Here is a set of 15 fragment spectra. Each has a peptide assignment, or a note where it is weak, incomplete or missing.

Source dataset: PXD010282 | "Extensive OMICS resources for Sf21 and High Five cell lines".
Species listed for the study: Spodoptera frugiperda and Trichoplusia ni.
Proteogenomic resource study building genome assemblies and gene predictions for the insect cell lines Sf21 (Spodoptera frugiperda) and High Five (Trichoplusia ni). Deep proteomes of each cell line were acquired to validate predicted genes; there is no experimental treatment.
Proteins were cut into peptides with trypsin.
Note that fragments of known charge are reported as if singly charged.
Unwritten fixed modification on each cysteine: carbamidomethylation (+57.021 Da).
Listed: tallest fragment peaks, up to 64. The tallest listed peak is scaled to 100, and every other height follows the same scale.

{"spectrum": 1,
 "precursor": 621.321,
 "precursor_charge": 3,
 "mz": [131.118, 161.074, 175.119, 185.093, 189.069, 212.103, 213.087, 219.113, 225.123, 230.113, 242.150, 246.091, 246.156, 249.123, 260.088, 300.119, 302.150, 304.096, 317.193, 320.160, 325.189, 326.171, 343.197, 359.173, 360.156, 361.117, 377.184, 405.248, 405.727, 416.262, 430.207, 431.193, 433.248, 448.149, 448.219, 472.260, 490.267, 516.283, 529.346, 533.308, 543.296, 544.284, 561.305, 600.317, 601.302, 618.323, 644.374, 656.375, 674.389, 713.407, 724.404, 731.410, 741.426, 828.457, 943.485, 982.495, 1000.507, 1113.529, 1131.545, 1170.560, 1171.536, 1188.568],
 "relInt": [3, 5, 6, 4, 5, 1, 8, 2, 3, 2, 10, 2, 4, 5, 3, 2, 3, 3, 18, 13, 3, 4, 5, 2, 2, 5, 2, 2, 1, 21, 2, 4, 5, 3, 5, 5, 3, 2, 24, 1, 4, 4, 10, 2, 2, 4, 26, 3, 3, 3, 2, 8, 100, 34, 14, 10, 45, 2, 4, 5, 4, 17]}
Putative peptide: IQTFAIGMGDSPDLVAAR 99%
Formula: C81H132N22O26S
Fragment matches:
mz,ion
175.119,y1
246.156,y2
317.193,y3
416.262,y4
529.346,y5
644.374,y6
741.426,y7
828.457,y8
943.485,y9
1000.507,y10
1131.545,y11
1188.568,y12
242.150,b2
343.197,b3
490.267,b4
561.305,b5
674.389,b6
731.410,b7
724.404,y7-17
405.727,y8-18^2
982.495,y10-18
1113.529,y11-18
1170.560,y12-18
1171.536,y12-17
225.123,b2-17
325.189,b3-18
326.171,b3-17
472.260,b4-18
543.296,b5-18
656.375,b6-18
533.308,a5
161.074,internal GM-28
185.093,internal SP
189.069,internal GM
212.103,internal QT-18
213.087,internal PD
219.113,internal FA
230.113,internal QT
246.091,internal GMG
249.123,internal TF
260.088,internal GDS
300.119,internal DSP
302.150,internal TFA-18
304.096,internal MGD
320.160,internal TFA
359.173,internal IGMG
361.117,internal GMGD
377.184,internal QTF
433.248,internal TFAI
448.219,internal QTFA

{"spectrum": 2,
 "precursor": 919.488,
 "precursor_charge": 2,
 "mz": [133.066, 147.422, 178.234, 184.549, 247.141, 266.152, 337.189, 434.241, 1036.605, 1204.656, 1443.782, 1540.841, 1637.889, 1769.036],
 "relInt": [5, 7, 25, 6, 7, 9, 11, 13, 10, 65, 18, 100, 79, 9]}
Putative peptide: AEPPPAAPAGSSPITISFK 60%
Fragment matches:
mz,ion
1204.656,y12
1443.782,y15
1540.841,y16
1637.889,y17
266.152,internal PPA
337.189,internal PPAA
434.241,internal PPPAA

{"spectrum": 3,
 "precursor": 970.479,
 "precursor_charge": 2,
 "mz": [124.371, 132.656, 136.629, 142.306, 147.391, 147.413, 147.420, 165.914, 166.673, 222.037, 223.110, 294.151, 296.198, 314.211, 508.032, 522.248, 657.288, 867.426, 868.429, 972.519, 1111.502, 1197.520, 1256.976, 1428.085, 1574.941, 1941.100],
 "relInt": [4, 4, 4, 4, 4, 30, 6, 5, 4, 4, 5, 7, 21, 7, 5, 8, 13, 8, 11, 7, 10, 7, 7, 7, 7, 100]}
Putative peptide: LSILQQM(+15.99)DQPIAEYM(+15.99)K 90%
Formula: C84H138N20O28S2
Fragment matches:
mz,ion
294.151,y2
657.288,y5
867.426,y7
314.211,b3
296.198,b3-18

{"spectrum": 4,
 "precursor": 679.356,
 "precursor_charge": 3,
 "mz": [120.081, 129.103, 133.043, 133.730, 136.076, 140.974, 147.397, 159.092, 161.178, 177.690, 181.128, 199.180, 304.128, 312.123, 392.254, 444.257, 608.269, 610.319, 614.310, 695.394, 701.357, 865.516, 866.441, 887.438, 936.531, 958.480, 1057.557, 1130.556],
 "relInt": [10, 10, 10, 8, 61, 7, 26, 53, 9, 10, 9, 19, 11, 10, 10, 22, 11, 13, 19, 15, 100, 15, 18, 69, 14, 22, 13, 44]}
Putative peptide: AGQPAQAELLVAWGAEPTAR 90%
Formula: C90H142N26O28
Fragment matches:
mz,ion
444.257,y4
701.357,y7
887.438,y8
958.480,y9
1057.557,y10
866.441,b9
610.319,internal PAQAEL
159.092,imm. W

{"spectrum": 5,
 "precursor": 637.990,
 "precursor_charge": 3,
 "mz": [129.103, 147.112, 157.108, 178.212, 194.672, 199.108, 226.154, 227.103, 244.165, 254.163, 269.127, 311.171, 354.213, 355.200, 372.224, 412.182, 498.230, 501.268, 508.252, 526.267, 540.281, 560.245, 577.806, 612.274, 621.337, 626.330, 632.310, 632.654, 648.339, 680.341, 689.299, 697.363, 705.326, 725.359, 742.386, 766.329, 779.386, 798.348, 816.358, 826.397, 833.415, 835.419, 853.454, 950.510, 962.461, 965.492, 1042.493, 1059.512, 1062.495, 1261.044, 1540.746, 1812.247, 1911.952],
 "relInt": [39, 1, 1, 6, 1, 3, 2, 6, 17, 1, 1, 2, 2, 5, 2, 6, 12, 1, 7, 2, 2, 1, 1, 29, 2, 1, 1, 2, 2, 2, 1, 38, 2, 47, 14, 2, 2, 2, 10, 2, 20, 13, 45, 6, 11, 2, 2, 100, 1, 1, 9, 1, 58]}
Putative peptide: RPEDNLKPEGQFEQPK 99%
Formula: C83H130N24O28
Fragment matches:
mz,ion
147.112,y1
244.165,y2
372.224,y3
501.268,y4
648.339,y5
833.415,y7
962.461,y8
1059.512,y9
254.163,b2
498.230,b4
612.274,b5
725.359,b6
853.454,b7
950.510,b8
540.281,b9^2
1540.746,b13
129.103,y1-18
226.154,y2-18
354.213,y3-18
355.200,y3-17
1042.493,y9-17
826.397,b14-17^2
697.363,a6
632.310,precursor-17^3
1911.952,precursor
199.108,internal PE-28
227.103,internal PE
412.182,internal PEGQ

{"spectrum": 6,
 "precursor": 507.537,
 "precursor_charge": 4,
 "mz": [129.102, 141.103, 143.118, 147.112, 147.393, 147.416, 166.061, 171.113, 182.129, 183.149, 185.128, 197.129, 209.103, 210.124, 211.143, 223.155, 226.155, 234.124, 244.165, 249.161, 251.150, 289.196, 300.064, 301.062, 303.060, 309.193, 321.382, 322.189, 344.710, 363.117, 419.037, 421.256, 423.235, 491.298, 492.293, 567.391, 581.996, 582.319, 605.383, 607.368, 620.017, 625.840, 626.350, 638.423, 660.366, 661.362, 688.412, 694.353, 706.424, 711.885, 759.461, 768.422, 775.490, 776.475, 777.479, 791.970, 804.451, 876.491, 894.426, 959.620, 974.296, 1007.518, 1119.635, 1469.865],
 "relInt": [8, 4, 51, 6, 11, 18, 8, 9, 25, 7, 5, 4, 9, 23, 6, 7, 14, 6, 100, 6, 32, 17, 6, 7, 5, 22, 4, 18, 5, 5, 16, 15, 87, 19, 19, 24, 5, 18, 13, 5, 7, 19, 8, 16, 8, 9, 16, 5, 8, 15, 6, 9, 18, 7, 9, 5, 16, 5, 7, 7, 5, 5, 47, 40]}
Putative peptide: AVLHALTAMCALHAPLLPK 99%
Formula: C92H155N25O22S2
Fragment matches:
mz,ion
147.112,y1
244.165,y2
567.391,y5
638.423,y6
775.490,y7
959.620,y9
1119.635,y10
625.840,y11^2
661.362,y12^2
711.885,y13^2
768.422,y14^2
581.996,y16^3
171.113,b2
421.256,b4
492.293,b5
605.383,b6
706.424,b7
129.102,y1-18
226.155,y2-18
688.412,b7-18
344.710,b7-18^2
759.461,b8-18
143.118,a2
183.149,internal PL-28
185.128,internal AL
209.103,internal HA
211.143,internal PL
223.155,internal LH-28
251.150,internal LH
322.189,internal LHA
363.117,internal AMC
423.235,internal HALT

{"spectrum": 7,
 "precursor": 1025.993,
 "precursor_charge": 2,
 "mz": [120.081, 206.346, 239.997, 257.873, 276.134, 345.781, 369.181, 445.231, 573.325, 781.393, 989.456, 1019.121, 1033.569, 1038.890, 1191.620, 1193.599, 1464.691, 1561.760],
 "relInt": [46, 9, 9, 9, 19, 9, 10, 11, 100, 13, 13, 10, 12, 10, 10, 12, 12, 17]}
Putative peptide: AGFVDPGVDCVDFVPSLEK 90%
Formula: C92H139N21O30S
Fragment matches:
mz,ion
573.325,y5
1033.569,y9
1193.599,y10
1464.691,y13
1561.760,y14
781.393,y14^2
276.134,b3
120.081,imm. F

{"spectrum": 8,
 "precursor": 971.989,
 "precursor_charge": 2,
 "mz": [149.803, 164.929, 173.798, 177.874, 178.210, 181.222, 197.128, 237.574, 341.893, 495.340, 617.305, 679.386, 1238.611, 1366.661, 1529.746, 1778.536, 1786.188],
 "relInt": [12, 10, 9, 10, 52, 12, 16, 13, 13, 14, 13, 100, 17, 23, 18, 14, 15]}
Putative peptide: QLATYGAMVDVDPNVPPR 60%
Fragment matches:
mz,ion
679.386,y6
1238.611,y11
1366.661,y13
1529.746,y14
617.305,b6-17
197.128,internal VP

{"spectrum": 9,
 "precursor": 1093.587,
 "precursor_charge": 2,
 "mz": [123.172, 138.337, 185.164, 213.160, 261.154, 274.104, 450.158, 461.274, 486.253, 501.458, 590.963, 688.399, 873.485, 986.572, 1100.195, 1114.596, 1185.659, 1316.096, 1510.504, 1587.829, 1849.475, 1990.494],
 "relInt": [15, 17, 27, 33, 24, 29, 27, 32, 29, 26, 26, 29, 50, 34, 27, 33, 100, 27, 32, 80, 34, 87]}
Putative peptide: VLTGDLDSSLAQLANNLSINK 90%
Formula: C93H160N26O34
Fragment matches:
mz,ion
261.154,y2
461.274,y4
688.399,y6
873.485,y8
986.572,y9
1185.659,y11
1587.829,y15
213.160,b2
486.253,b5
185.164,a2
274.104,internal TGD

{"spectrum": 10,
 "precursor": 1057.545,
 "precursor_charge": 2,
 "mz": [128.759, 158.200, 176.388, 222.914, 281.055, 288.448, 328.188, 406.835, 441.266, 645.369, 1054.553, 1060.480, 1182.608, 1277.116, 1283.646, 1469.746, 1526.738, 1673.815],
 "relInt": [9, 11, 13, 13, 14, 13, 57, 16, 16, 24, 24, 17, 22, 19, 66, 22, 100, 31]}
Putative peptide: LVDLFGWTQTGNHGQITAR 90%
Formula: C94H144N28O28
Fragment matches:
mz,ion
1054.553,y10
1182.608,y11
1283.646,y12
1673.815,y15
328.188,b3
441.266,b4
645.369,b6
1469.746,b13
1526.738,b14

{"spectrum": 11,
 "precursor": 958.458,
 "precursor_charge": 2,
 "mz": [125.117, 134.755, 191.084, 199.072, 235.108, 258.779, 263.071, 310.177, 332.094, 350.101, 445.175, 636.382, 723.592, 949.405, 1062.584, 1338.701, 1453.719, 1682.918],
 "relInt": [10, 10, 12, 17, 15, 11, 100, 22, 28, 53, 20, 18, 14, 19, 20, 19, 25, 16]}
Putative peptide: M(+15.99)DSIDFENALQNLVYK 90%
Formula: C84H130N20O29S
Fragment matches:
mz,ion
310.177,y2
636.382,y5
1062.584,y9
1338.701,y11
1453.719,y12
263.071,b2
350.101,b3
199.072,b2-64
332.094,b3-18
445.175,b4-18

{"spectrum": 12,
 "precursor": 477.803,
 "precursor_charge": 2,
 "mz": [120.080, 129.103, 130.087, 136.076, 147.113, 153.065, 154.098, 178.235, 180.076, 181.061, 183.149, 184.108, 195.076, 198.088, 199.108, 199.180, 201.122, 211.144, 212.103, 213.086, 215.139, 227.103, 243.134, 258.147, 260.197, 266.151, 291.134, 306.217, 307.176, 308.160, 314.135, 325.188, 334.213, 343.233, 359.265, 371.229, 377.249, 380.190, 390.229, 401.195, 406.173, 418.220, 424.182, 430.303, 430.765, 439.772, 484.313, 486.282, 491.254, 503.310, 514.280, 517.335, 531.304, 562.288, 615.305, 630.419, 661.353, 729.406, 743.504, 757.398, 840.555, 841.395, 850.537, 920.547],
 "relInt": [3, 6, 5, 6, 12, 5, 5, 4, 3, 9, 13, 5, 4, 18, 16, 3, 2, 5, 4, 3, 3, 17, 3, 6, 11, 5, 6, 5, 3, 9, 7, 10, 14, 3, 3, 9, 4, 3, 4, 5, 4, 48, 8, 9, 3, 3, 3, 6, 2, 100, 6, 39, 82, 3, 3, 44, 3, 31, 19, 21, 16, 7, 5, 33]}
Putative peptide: NPILSAVIK 99%
Formula: C44H79N11O12
Fragment matches:
mz,ion
147.113,y1
260.197,y2
359.265,y3
430.303,y4
517.335,y5
630.419,y6
743.504,y7
840.555,y8
212.103,b2
325.188,b3
129.103,y1-18
130.087,y1-17
195.076,b2-17
307.176,b3-18
308.160,b3-17
184.108,a2
258.147,internal SAV
371.229,internal LSAV

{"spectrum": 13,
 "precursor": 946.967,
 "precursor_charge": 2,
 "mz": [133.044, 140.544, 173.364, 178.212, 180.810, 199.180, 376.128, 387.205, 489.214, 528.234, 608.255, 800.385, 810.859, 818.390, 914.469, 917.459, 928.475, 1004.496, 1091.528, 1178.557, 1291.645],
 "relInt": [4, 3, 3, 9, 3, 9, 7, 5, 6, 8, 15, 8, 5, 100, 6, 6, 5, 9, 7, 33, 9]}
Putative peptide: LICSQLSSSVPLSDDSGK 90%
Formula: C78H133N21O31S
Fragment matches:
mz,ion
608.255,y6
818.390,y8
917.459,y9
1004.496,y10
1091.528,y11
1178.557,y12
1291.645,y13
387.205,b3
800.385,y8-18
199.180,a2
376.128,internal CSQ
489.214,internal ICSQ
528.234,internal PLSDD
133.044,imm. C(cam)

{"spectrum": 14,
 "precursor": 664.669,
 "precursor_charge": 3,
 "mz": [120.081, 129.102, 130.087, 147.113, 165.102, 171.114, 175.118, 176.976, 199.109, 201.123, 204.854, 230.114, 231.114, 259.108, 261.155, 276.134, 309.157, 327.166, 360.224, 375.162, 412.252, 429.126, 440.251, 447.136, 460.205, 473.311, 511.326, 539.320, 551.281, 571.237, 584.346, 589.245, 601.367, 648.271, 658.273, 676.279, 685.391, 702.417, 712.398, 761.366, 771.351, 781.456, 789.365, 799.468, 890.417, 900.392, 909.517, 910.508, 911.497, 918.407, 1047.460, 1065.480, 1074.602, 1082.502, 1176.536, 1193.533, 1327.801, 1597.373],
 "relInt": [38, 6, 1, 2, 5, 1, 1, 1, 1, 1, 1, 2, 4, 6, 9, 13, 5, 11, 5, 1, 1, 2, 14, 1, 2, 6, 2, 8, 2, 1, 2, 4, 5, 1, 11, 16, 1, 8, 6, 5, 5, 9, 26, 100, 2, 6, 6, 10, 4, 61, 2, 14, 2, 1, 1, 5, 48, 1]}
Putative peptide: KTDDESIEFQPTQLVNK 99%
Formula: C86H138N22O32
Fragment matches:
mz,ion
147.113,y1
261.155,y2
360.224,y3
473.311,y4
601.367,y5
702.417,y6
799.468,y7
1074.602,y9
460.205,b4
589.245,b5
676.279,b6
789.365,b7
918.407,b8
1065.480,b9
1193.533,b10
129.102,y1-18
130.087,y1-17
584.346,y5-17
685.391,y6-17
781.456,y7-18
909.517,y8-18
910.508,y8-17
327.166,b3-18
571.237,b5-18
658.273,b6-18
771.351,b7-18
900.392,b8-18
1047.460,b9-18
761.366,a7
890.417,a8
171.114,internal PT-28
199.109,internal PT
201.123,internal SI
230.114,internal TQ
276.134,internal FQ
440.251,internal PTQL
447.136,internal DDES
539.320,internal PTQLV
120.081,imm. F

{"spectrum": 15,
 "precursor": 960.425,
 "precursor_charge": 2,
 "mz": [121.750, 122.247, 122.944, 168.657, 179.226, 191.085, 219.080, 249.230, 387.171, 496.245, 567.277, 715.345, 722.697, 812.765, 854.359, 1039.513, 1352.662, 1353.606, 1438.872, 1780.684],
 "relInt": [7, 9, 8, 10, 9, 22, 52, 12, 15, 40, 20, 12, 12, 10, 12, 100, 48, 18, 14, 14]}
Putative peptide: SMVSVDDM(+15.99)PDLFASFDK 90%
Formula: C83H126N18O30S2
Fragment matches:
mz,ion
496.245,y4
567.277,y5
1039.513,y9
219.080,b2
387.171,b4-18
191.085,a2